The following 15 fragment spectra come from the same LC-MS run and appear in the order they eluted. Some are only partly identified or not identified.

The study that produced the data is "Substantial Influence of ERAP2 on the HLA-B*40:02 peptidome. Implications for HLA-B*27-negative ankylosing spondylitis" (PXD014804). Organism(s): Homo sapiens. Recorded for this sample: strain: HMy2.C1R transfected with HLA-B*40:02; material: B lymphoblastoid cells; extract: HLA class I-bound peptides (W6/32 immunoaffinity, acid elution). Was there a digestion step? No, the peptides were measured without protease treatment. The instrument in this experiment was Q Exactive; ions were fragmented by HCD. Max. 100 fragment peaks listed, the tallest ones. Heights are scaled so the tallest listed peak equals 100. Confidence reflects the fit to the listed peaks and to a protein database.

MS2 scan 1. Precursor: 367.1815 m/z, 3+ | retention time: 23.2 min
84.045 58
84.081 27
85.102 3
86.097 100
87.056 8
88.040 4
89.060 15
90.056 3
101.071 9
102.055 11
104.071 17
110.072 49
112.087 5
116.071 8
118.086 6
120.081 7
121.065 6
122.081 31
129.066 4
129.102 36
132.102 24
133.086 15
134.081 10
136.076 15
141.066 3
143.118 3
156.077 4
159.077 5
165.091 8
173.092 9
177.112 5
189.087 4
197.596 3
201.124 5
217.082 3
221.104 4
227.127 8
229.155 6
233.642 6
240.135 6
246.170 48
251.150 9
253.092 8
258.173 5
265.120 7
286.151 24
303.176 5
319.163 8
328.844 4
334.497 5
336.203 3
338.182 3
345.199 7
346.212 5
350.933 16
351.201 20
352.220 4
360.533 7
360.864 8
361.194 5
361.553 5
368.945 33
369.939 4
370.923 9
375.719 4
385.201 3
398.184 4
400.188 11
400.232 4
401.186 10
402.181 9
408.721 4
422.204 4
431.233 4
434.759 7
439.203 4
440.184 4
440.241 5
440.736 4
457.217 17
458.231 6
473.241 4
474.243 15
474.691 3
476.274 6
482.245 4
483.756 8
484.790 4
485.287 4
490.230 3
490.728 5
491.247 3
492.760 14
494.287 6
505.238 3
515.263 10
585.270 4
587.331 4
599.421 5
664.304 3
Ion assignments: {"imm L/I": 86.097, "imm E-H2O": 84.045, "imm H": 110.072, "b2": 286.151, "b4": 457.217, "imm E": 102.055, "b3": 400.188, "y4": 515.263, "imm Q": 101.071, "y3": 402.181, "imm N": 87.056, "y2": 265.120, "y1": 118.086, "imm R-NH3": 112.087, "y2-CH4SO": 201.124, "b4-NH3": 440.184, "int LHM[Oxidation]": 398.184, "b4-H2O": 439.203, "b5": 585.270, "y3-CH4SO": 338.182}
Putative peptide: RENGQLHM[Oxidation]V
How sure: 99%
Bond coverage: 7 of 8

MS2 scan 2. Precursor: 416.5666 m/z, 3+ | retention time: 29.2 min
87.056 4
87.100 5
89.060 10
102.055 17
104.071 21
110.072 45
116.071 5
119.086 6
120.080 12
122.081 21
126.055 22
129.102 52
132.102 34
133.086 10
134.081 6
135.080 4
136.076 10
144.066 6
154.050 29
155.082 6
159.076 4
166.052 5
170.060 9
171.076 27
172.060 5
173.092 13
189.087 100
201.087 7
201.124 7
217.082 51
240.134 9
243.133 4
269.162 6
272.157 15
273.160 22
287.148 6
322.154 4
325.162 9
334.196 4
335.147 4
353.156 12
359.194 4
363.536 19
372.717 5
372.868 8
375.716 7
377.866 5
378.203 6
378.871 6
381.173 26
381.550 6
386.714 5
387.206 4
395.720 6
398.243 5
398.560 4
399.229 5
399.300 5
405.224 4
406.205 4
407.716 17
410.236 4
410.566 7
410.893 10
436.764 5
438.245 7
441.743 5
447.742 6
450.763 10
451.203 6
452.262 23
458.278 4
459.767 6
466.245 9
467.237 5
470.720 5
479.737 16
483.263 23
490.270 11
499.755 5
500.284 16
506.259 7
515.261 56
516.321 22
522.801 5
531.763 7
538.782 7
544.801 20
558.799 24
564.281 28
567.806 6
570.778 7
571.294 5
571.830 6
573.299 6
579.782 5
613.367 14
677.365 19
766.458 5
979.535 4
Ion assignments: {"a2": 189.087, "b2": 217.082, "imm H": 110.072, "y1": 132.102, "b5-NH3": 564.281, "b9 2+": 558.799, "y7 2+": 452.262, "imm E": 102.055, "b3 2+": 173.092, "b8 2+": 490.270, "prec-NH3 3+": 410.893, "prec-H2O 3+": 410.566, "y9-H2O 2+": 571.830, "y2": 269.162, "y6": 766.458, "b8": 979.535, "y5 2+": 334.196}
Putative peptide: SEKHVRLEHL
How sure: 99%
Bond coverage: 6 of 9

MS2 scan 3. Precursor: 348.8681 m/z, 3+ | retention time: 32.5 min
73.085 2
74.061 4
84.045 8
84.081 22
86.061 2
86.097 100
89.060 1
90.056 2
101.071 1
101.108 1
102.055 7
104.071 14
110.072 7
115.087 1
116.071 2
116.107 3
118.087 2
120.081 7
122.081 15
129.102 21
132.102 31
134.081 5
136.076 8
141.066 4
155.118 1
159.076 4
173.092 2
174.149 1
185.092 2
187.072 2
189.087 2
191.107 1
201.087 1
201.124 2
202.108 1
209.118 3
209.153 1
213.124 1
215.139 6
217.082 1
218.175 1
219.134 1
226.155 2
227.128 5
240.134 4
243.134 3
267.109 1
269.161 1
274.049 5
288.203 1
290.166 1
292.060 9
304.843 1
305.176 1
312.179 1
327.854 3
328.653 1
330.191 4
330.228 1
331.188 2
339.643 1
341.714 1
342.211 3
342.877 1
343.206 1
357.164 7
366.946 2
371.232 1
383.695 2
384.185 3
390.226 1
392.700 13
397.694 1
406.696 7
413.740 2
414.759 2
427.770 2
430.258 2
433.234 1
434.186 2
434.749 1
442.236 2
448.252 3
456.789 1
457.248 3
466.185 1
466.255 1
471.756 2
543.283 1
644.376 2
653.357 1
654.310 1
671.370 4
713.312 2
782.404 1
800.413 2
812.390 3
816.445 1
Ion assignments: {"imm L/I": 86.097, "y1": 132.102, "imm K-NH3": 84.081, "imm E-H2O": 84.045, "imm E": 102.055, "a2": 215.139, "imm T": 74.061, "b2": 243.134, "b8 2+": 457.248, "b8-H2O 2+": 448.252, "y2-H2O": 201.124, "b7 2+": 413.740, "y2": 219.134, "y8 2+": 466.255, "b3": 371.232, "imm K": 101.108}
Putative peptide: LEKKETPSL
How sure: 75%

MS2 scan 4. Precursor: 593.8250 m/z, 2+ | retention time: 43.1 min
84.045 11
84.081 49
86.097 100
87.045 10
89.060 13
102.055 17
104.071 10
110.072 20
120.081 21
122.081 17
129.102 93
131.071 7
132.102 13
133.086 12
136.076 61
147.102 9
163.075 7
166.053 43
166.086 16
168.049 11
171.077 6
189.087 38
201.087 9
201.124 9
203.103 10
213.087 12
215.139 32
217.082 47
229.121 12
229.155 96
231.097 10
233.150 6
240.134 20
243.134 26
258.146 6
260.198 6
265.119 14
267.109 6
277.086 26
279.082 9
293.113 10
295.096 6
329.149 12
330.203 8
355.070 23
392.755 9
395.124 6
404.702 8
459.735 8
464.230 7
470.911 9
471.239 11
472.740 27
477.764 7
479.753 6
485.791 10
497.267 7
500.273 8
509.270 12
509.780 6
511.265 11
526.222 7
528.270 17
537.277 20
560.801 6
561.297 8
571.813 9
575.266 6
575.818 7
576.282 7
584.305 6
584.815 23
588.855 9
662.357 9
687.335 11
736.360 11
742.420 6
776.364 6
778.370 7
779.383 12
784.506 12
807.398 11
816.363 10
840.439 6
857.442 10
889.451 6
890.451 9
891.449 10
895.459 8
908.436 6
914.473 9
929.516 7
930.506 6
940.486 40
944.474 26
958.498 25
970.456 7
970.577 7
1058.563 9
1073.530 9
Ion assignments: {"imm L/I": 86.097, "y2": 229.155, "imm K-NH3": 84.081, "b2": 217.082, "b9-H2O": 940.486, "a2": 189.087, "b9": 958.498, "prec-H2O 2+": 584.815, "imm E": 102.055, "y1": 132.102, "y7": 784.506, "b6": 687.335, "imm E-H2O": 84.045, "b9-NH3 2+": 471.239, "b8": 857.442, "y9 2+": 485.791, "y7 2+": 392.755, "y3": 330.203, "y9": 970.577, "a9": 930.506, "b9 2+": 479.753}
Putative peptide: SEADKRGLTPL
How sure: 98%
Bond coverage: 6 of 10

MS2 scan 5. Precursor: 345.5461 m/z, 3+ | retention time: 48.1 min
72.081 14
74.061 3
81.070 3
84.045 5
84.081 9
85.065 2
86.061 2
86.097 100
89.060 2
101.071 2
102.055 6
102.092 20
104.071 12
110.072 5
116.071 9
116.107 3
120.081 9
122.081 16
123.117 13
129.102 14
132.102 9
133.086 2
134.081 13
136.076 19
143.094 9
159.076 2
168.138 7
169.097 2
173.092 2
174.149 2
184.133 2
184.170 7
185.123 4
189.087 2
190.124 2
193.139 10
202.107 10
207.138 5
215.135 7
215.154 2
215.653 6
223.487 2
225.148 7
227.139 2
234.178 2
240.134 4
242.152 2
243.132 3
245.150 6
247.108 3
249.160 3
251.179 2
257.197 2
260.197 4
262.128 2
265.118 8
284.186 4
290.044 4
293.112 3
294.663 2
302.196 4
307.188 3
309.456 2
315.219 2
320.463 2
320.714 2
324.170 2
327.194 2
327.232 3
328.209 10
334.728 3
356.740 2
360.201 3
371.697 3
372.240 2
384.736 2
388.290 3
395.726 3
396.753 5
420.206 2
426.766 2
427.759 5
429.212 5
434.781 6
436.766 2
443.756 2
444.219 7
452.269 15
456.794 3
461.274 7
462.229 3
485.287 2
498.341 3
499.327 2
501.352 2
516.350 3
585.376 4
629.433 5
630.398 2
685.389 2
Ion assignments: {"imm L/I": 86.097, "imm Y": 136.076, "b7 2+": 452.269, "y1": 132.102, "imm K-NH3": 84.081, "a2": 215.135, "y7 2+": 461.274, "imm E": 102.055, "y6 2+": 396.753, "y5": 629.433, "imm E-H2O": 84.045, "y2": 260.197, "b2": 243.132, "y3": 388.290, "y4": 516.350, "y4-H2O": 498.341, "y4-NH3": 499.327, "b7-NH3 2+": 443.756, "imm Q": 101.071, "y5 2+": 315.219}
Putative peptide: IEYLQKKL
How sure: 99%
Bond coverage: 7 of 7

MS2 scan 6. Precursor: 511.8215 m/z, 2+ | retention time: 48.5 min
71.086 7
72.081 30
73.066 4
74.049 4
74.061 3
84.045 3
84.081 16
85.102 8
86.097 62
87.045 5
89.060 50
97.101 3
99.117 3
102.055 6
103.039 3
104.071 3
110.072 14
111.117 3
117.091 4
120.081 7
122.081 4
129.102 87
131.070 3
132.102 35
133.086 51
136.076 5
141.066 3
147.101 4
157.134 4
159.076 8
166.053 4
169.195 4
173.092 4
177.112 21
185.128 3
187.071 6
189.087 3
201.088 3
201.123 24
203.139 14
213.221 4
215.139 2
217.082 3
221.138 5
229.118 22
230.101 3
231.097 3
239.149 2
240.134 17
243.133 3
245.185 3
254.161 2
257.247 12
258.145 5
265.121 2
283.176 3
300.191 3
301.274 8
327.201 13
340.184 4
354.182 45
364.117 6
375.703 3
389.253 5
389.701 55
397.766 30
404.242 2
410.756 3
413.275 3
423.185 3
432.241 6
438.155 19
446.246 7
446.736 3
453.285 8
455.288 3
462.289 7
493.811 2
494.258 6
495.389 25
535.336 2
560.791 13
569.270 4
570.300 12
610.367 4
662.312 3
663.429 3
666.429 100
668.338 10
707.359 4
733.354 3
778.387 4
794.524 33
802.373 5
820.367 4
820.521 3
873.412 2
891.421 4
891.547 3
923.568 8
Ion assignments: {"y6": 666.429, "imm L/I": 86.097, "y1": 132.102, "y7": 794.524, "imm V": 72.081, "y7 2+": 397.766, "a2": 201.123, "b2": 229.118, "imm K-NH3": 84.081, "y2": 203.139, "y8-H2O 2+": 453.285, "y8": 923.568, "y8 2+": 462.289, "imm E": 102.055, "y7-NH3 2+": 389.253, "b3-NH3": 340.184, "b5": 610.367, "y2-H2O": 185.128, "imm E-H2O": 84.045, "b8": 891.547, "b7 2+": 410.756, "y4": 413.275, "int PRPLA": 535.336}
Putative peptide: VEKPRPLAL
How sure: 99%
Bond coverage: 6 of 8

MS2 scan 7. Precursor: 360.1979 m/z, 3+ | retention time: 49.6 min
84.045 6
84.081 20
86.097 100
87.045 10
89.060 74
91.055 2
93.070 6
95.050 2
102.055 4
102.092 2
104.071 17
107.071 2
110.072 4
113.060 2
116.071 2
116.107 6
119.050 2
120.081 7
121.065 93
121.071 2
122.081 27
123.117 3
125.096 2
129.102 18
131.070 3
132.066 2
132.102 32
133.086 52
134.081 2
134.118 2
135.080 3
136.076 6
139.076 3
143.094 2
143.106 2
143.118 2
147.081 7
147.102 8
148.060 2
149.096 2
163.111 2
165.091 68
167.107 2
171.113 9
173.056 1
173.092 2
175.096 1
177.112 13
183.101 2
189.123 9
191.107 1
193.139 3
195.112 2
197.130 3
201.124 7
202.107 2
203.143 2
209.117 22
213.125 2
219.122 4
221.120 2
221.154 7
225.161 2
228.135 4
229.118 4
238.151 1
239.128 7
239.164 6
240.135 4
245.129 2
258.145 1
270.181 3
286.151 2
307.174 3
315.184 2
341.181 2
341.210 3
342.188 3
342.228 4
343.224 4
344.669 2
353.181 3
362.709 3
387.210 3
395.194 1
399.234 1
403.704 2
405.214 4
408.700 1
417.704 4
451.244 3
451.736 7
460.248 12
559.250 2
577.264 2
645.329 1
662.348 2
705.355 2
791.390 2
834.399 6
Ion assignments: {"imm L/I": 86.097, "b2-NH3 2+": 121.065, "y1": 132.102, "imm K-NH3": 84.081, "imm F": 120.081, "b7": 834.399, "imm E-H2O": 84.045, "b7 2+": 417.704, "imm E": 102.055, "b2-H2O": 240.135, "b3": 405.214, "b6 2+": 353.181, "b6-NH3 2+": 344.669, "b6": 705.355, "b2": 258.145, "b7-H2O 2+": 408.700}
Putative peptide: KEFKGDEIL
How sure: 99%
Bond coverage: 5 of 8

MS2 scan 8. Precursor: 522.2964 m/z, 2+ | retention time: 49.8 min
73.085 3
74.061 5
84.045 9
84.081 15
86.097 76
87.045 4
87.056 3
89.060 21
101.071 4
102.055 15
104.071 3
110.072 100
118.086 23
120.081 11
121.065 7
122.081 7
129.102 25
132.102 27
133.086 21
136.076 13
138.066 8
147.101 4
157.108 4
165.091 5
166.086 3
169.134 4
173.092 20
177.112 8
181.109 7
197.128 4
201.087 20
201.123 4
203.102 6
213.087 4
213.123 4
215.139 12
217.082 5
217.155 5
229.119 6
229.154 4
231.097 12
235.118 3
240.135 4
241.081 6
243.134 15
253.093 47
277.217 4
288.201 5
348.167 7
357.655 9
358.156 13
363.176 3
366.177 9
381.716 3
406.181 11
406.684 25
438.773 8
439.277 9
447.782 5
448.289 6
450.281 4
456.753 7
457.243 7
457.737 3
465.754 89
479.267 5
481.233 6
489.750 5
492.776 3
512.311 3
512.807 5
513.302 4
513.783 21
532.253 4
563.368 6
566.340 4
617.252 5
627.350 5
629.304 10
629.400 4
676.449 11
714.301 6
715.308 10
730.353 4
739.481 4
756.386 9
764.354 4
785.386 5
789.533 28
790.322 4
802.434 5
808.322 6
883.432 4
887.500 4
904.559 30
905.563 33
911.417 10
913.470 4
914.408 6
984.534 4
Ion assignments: {"imm L/I": 86.097, "y1": 132.102, "prec-NH3 2+": 513.783, "imm E": 102.055, "b6": 756.386, "imm E-H2O": 84.045, "b7 2+": 456.753, "y2": 288.201, "b5": 627.350, "y7": 887.500, "y5": 629.400}
Putative peptide: REELVERL
How sure: 85%
Bond coverage: 5 of 7

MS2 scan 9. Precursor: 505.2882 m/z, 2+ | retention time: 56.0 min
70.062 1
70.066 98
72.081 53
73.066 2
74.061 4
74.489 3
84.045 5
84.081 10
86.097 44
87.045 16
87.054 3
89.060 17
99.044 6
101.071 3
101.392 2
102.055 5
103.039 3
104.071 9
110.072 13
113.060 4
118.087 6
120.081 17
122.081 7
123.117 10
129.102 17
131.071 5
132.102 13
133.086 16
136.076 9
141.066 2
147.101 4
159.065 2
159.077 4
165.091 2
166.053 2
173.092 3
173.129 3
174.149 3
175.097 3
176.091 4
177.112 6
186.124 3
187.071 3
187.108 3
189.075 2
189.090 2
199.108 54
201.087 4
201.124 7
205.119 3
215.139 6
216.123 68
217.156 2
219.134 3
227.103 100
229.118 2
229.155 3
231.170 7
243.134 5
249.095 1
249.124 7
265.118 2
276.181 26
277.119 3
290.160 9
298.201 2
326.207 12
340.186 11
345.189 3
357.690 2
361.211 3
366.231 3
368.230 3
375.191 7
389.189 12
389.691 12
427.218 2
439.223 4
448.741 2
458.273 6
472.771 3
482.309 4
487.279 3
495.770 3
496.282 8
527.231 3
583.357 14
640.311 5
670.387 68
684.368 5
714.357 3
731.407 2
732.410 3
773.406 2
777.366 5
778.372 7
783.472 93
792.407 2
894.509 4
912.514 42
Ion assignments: {"b2": 227.103, "imm P": 70.066, "y7": 783.472, "y6": 670.387, "a2": 199.108, "imm L/I": 86.097, "y8": 912.514, "y5": 583.357, "y1": 132.102, "y3": 326.207, "b3": 340.186, "prec-H2O 2+": 496.282, "int IS": 201.124, "int EI-CO": 215.139, "int ISTR": 458.273, "int EI": 243.134, "imm E": 102.055, "b6": 684.368, "imm E-H2O": 84.045, "y8-H2O": 894.509, "imm T": 74.061, "y4": 482.309, "int STR": 345.189, "y2": 229.155, "int IS-CO": 173.129, "b4": 427.218}
Putative peptide: PEISTRPPL
How sure: 99%
Bond coverage: 8 of 8

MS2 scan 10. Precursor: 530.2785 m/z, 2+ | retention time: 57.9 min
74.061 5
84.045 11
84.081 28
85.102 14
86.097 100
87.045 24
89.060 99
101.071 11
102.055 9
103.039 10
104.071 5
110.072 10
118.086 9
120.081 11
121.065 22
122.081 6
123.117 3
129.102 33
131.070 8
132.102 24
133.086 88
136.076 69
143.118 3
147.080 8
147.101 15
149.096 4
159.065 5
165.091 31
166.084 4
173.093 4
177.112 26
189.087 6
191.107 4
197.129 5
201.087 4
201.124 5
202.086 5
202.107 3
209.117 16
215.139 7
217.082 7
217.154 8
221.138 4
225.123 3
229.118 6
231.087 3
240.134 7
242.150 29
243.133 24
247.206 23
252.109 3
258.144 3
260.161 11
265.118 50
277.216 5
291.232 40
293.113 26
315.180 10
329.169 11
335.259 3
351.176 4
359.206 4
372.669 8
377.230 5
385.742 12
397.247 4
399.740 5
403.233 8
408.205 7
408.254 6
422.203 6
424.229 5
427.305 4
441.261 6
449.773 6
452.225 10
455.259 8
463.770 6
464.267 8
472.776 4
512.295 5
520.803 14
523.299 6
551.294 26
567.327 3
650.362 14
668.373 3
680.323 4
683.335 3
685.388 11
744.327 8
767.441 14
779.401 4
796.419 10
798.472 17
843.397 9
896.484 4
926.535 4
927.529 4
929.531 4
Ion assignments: {"imm L/I": 86.097, "imm Y": 136.076, "a2": 265.118, "b2": 293.113, "y7": 767.441, "imm E-H2O": 84.045, "int SINH": 452.225, "imm H": 110.072, "imm E": 102.055, "b7": 843.397, "y1": 118.086, "b6": 744.327, "y2": 217.154, "b6 2+": 372.669, "b7 2+": 422.203, "int NHV": 351.176, "y8": 896.484, "y5": 567.327}
Putative peptide: YESINHVVV
How sure: 98%
Bond coverage: 6 of 8

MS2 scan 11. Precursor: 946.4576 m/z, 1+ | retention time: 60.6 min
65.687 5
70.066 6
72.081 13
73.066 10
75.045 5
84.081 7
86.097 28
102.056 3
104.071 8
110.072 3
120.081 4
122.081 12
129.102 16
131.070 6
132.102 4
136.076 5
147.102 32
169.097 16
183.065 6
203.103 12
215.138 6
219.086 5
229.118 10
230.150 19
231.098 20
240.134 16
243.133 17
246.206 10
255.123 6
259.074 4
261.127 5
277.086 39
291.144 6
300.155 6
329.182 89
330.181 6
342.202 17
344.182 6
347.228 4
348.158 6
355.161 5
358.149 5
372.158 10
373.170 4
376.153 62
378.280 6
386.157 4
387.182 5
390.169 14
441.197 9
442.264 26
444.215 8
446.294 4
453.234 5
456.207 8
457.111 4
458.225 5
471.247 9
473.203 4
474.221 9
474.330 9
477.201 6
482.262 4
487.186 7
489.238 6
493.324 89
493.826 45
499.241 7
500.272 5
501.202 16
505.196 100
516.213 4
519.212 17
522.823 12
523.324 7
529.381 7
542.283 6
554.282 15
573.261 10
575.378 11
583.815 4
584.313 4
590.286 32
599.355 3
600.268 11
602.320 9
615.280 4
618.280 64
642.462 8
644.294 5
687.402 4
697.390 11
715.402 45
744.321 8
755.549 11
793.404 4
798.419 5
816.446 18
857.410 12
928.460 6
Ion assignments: {"b4": 505.196, "y4": 329.182, "b5": 618.280, "b3": 376.153, "b2": 277.086, "a5": 590.286, "imm L/I": 86.097, "y5": 442.264, "int VEL": 342.202, "int PAA": 240.134, "b5-CH4SO": 554.282, "imm V": 72.081, "b8": 857.410, "b5-H2O": 600.268, "b4-CH4SO": 441.197, "int EVEL": 471.247, "b4-H2O": 487.186, "imm P": 70.066, "a3": 348.158, "a4": 477.201, "b8-CH4SO": 793.404, "imm E": 102.056}
Putative peptide: M[Oxidation]EVELPAAA
How sure: 99%
Bond coverage: 5 of 8

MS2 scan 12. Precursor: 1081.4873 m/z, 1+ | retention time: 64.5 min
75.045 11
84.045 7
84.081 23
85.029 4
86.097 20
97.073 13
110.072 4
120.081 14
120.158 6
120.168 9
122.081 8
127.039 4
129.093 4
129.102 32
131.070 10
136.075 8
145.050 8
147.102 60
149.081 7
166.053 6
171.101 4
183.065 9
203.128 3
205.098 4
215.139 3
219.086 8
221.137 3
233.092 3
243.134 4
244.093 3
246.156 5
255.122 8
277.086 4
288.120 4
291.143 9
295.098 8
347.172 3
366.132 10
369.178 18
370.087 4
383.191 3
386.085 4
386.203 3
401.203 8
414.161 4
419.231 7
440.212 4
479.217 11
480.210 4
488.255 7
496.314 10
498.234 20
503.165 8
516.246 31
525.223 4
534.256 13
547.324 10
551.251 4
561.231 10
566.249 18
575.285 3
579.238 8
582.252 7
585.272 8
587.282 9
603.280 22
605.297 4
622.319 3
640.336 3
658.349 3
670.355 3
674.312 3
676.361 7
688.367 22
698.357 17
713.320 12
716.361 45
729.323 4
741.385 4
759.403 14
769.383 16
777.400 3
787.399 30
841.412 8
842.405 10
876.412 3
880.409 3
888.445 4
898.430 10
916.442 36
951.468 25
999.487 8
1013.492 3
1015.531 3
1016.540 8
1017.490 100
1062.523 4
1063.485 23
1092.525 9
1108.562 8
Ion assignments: {"prec-CH4SO": 1017.490, "b6": 716.361, "b8": 916.442, "b4": 516.246, "b7": 787.399, "imm K-NH3": 84.081, "prec-H2O": 1063.485, "a6": 688.367, "b5": 603.280, "imm L/I": 86.097, "b4-H2O": 498.234, "b3": 369.178, "y5": 566.249, "b6-H2O": 698.357, "b7-H2O": 769.383, "a7": 759.403, "imm F": 120.081, "y6": 713.320, "y4": 479.217, "y3": 366.132, "b8-H2O": 898.430, "y2": 295.098, "b5-H2O": 585.272, "y7": 841.412, "int SLAE": 401.203, "a1": 84.045, "int FSLA": 419.231, "y1": 166.053, "a8": 888.445, "y2-H2O": 277.086, "a5": 575.285}
Putative peptide: [Gln->pyro-Glu]-QEKFSLAEM[Oxidation]
How sure: 99%
Bond coverage: 7 of 8

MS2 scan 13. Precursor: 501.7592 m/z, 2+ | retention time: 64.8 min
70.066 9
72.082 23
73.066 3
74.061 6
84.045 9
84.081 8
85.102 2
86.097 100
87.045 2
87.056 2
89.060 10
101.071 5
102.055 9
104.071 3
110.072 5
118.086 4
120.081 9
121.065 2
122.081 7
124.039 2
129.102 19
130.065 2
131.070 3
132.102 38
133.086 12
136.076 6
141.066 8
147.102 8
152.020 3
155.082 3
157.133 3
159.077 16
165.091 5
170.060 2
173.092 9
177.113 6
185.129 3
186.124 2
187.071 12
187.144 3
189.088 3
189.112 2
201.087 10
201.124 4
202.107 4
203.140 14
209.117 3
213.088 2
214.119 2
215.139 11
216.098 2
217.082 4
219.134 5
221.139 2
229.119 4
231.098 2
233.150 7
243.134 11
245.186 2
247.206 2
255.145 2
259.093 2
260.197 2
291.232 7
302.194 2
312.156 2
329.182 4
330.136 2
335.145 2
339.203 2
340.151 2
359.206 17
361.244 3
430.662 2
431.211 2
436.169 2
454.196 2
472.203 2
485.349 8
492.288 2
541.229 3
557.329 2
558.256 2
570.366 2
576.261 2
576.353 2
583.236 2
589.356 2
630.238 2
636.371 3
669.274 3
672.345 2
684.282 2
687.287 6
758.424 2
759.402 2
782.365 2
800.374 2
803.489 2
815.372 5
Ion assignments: {"imm L/I": 86.097, "y1": 132.102, "imm V": 72.082, "y2": 203.140, "a1": 102.055, "imm E-H2O": 84.045, "b6": 687.287, "imm Q": 101.071, "int SQI": 329.182, "y2-H2O": 185.129, "b6-H2O": 669.274, "b5-H2O": 541.229, "a2": 231.098, "b2": 259.093, "b4-H2O": 454.196, "b7": 800.374, "b4": 472.203, "b3-H2O": 340.151, "imm N": 87.056, "b7-H2O": 782.365}
Putative peptide: EEVNSQIAL
How sure: 99%
Bond coverage: 5 of 8

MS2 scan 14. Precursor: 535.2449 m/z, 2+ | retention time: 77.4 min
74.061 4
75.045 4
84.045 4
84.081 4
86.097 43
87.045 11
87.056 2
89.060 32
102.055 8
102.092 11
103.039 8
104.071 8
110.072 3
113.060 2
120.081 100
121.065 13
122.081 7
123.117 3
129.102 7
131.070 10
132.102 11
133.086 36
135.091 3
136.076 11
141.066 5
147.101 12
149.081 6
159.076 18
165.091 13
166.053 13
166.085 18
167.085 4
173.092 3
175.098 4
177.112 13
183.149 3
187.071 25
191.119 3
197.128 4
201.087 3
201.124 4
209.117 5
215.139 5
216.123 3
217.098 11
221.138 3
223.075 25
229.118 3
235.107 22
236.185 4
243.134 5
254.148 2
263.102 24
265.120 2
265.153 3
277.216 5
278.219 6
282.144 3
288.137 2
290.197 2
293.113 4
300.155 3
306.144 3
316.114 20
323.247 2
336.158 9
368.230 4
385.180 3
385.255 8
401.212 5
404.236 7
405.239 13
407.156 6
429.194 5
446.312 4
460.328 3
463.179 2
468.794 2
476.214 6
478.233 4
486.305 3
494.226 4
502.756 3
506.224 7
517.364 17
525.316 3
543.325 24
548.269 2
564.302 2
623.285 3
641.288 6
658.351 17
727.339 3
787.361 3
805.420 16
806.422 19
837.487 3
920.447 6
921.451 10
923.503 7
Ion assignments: {"imm F": 120.081, "imm L/I": 86.097, "b2": 187.071, "y2": 223.075, "b3": 316.114, "a2": 159.076, "y1": 166.053, "y3": 336.158, "imm E": 102.055, "y5-H2O": 476.214, "b4": 429.194, "y5": 494.226, "imm E-H2O": 84.045, "imm T": 74.061, "int FGT": 306.144, "y6-H2O": 623.285}
Putative peptide: GEEIFGTIGM[Oxidation]
How sure: 99%
Bond coverage: 7 of 9
Probable second peptide in the scan: FDFDGTPRL (2+, m/z 534.26): y1 132.102, b2 263.102, y3 385.255, y4 486.305, y5 543.325, y6 658.351, y7 805.420, y8 920.447

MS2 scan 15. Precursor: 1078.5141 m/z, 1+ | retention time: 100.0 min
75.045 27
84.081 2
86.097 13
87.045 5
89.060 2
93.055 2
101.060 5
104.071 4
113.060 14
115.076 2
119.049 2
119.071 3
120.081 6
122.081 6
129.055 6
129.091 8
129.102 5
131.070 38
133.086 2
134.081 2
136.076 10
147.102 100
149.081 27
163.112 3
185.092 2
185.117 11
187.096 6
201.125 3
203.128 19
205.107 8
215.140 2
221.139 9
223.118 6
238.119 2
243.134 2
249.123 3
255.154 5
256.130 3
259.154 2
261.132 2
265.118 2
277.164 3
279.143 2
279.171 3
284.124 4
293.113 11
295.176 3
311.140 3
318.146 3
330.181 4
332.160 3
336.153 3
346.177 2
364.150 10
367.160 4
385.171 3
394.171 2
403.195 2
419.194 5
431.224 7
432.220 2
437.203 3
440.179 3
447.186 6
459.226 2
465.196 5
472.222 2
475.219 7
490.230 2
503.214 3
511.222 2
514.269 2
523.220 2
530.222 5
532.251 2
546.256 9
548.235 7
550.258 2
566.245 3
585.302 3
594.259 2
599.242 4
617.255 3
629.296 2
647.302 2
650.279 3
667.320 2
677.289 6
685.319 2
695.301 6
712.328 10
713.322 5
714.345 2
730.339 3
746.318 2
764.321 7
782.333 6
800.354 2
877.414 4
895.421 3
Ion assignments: {"imm L/I": 86.097, "b2": 293.113, "b3": 364.150, "imm Y": 136.076, "b5-H2O": 548.235, "imm F": 120.081, "b7-H2O": 782.333, "b6-H2O": 695.301, "b4-H2O": 447.186, "b6": 713.322, "b4": 465.196, "y2": 279.171, "b5": 566.245, "a3": 336.153, "a4": 437.203, "b8-H2O": 895.421, "a2": 265.118, "b7": 800.354, "a6": 685.319}
Putative peptide: YEATTFSIF
How sure: 99%
Bond coverage: 6 of 8